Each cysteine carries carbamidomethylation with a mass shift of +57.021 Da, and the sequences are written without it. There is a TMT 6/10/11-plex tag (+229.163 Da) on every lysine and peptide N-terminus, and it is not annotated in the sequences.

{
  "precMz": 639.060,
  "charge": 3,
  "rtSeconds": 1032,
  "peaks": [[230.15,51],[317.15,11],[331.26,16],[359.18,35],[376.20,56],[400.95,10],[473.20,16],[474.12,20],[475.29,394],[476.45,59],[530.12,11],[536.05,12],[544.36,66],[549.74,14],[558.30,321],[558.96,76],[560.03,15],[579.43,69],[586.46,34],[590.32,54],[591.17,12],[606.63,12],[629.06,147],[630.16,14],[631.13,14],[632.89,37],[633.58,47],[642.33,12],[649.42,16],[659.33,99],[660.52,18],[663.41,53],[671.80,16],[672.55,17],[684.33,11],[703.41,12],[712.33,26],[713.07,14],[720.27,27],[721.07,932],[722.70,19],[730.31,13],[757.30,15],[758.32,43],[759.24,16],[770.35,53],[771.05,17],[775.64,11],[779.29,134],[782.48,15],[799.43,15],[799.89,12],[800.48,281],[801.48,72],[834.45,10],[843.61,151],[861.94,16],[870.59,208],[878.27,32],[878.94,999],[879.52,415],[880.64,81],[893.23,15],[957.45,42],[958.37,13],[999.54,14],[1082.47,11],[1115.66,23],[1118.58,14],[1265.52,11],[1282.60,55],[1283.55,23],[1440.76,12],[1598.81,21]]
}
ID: ENGEVKPLDVK
Confidence: 99%
Theoretical neutral mass: 1914.1395 Da
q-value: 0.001
Protein match: Co-chaperonin GroES (groES, P0A6G1)
Location: 50-60
Cleavage: one end was not made by the enzyme
Residues whose order the peaks leave open: N2-E4, P7-L8
Peak labels:
* 376.20 = y1
* 475.29 = y2
* 590.32 = y3
* 800.48 = y5
* 579.43 = y6 2+
* 629.06 = y7 2+
* 779.29 = y10 2+
* 359.18 = b1
* 659.33 = b4
* 758.32 = b5
* 1115.66 = b6
* 558.30 = b6 2+
* 663.41 = b8 2+
* 1440.76 = b9
* 721.07 = b9 2+
* 476.45 = y2 iso1
* 591.17 = y3 iso1
* 660.52 = b4 iso1
* 759.24 = b5 iso1
* 801.48 = y5 iso1

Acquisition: Organism of origin: Escherichia coli. Sample conditions: strain: DH5-alpha; material: cell lysate digest; medium: LB broth. Digest: trypsin. The mass spectrometer used was Orbitrap Fusion, with CID as the fragmentation method. Expect fragment mass errors of up to 0.5 m/z.